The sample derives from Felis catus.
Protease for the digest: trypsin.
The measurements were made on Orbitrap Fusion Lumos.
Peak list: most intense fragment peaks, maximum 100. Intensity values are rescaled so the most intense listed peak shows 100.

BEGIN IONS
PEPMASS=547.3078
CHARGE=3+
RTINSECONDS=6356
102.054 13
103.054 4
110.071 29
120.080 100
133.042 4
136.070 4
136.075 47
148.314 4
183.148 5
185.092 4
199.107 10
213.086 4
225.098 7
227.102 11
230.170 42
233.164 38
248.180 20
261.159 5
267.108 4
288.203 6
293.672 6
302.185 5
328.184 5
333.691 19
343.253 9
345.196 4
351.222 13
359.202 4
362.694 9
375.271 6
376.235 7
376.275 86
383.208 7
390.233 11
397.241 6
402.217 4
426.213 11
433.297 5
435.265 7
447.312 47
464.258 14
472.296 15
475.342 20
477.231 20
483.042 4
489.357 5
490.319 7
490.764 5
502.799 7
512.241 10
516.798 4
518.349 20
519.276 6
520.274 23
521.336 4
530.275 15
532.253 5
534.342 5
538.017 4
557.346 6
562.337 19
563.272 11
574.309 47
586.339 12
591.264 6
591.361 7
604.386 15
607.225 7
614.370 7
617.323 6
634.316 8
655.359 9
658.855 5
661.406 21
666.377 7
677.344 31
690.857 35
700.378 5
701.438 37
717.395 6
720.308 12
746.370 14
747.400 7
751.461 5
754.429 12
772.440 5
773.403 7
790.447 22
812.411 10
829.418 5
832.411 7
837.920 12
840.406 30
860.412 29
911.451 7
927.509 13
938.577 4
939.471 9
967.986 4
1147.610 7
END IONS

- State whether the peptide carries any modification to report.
  Yes. On the peptide: a TMT 6/10/11-plex tag on the N-terminus and a TMT 6/10/11-plex tag on K10.

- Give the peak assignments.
  y1 at 376.28, y2 at 475.34, y3 at 604.39, y4 at 701.44, y4²⁺ at 351.22, b3 at 530.28, b4 at 677.34, b5 at 840.41, b6 at 939.47, b2-H2O at 397.24, a5 at 812.41, E immonium at 102.05, F immonium at 120.08, Y immonium at 136.08, tag ion at 230.17

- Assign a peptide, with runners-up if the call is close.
  (tmt)-QGDFYVPEVK(tmt)
Match confidence: confident

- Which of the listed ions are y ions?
  y1, y2, y3 and y4.

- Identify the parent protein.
  Testis expressed 264, ER-phagy receptor (TEX264, A0ABI8AQ65), residues 209 to 218.

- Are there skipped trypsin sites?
  Missed sites: 0.